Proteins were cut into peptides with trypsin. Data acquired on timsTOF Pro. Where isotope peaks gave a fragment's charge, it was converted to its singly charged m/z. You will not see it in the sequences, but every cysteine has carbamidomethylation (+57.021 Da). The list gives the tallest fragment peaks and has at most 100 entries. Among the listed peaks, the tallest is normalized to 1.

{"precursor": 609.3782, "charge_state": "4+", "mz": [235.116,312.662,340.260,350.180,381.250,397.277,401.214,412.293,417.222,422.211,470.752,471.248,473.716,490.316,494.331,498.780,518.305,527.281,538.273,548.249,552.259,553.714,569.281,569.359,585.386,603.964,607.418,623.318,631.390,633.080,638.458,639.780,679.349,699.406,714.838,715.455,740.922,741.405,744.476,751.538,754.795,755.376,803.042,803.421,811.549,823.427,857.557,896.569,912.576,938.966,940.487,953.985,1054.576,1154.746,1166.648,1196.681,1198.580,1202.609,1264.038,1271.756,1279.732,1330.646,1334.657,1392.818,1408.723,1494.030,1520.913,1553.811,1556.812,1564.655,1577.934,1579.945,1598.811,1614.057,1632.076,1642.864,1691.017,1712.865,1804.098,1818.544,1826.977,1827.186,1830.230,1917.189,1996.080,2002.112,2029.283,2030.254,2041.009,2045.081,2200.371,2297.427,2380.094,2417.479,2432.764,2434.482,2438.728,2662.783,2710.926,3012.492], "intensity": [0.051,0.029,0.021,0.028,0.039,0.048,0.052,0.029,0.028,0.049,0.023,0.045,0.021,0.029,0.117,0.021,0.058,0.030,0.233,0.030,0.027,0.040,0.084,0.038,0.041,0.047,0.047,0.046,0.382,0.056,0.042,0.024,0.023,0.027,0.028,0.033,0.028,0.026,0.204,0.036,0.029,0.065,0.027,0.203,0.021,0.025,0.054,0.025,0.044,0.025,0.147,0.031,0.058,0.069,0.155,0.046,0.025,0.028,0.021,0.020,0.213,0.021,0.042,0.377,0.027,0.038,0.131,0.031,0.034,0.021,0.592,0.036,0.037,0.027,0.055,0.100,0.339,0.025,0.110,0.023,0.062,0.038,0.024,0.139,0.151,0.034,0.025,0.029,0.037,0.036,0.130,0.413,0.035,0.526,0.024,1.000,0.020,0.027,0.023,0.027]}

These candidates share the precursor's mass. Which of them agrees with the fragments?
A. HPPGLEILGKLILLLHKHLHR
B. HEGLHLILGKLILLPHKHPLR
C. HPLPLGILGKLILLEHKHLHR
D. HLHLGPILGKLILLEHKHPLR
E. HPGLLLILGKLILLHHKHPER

E; HPGLLLILGKLILLHHKHPER.

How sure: 99%
Annotated peaks: 235.116 b2 | 340.260 int LLL | 381.250 int PGLL | 397.277 int GLLL | 401.214 y3 | 412.293 int ILGK | 490.316 a5 | 494.331 int PGLLL | 518.305 b5 | 527.281 y8²⁺ | 538.273 y4 | 607.418 int PGLLLI | 631.390 b6 | 633.080 b17³⁺ | 744.476 b7 | 803.421 y6 | 857.557 b8 | 896.569 b9-H2O | 940.487 y7 | 1166.648 y9 | 1279.732 y10 | 1392.818 y11 | 1520.913 y12 | 1577.934 y13 | 1614.057 b15-H2O | 1632.076 b15 | 1691.017 y14 | 1804.098 y15 | 1917.189 y16 | 2030.254 y17 | 2200.371 y19 | 2297.427 y20 | 2434.482 precursor